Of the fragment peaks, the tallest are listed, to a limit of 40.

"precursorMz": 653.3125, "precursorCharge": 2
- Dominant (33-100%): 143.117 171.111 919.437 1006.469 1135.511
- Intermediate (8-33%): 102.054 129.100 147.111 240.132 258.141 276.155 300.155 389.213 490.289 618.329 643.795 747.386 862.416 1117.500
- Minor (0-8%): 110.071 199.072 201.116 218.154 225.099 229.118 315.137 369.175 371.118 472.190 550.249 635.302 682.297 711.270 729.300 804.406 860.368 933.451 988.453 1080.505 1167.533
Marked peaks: 147.11 = y_1 | 276.16 = y_2 | 490.29 = y_4 | 747.39 = y_6 | 862.42 = y_7 | 919.44 = y_8 | 1006.47 = y_9 | 1135.51 = y_10 | 171.11 = b_2 | 300.16 = b_3 | 988.45 = y_9-H2O | 1117.50 = y_10-H2O | 369.18 = b_4-H2O | 143.12 = a_2 | 229.12 = int(VE) | 102.05 = E immonium
Interpretation: AVESGDEQTIEK [secure]
Theoretical neutral mass: 1304.6096 Da
Intensity explained: 75%
Bond coverage: 8 of 11
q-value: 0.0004
Neutral mass: 1304.610 Da

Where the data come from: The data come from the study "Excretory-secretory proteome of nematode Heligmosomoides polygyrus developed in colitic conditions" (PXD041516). organism=Heligmosomoides polygyrus bakeri. Sample details: material: excretory-secretory products; time: L4 stage (6 days post infection). The sample was digested using trypsin. The instrument used was LTQ Orbitrap Elite.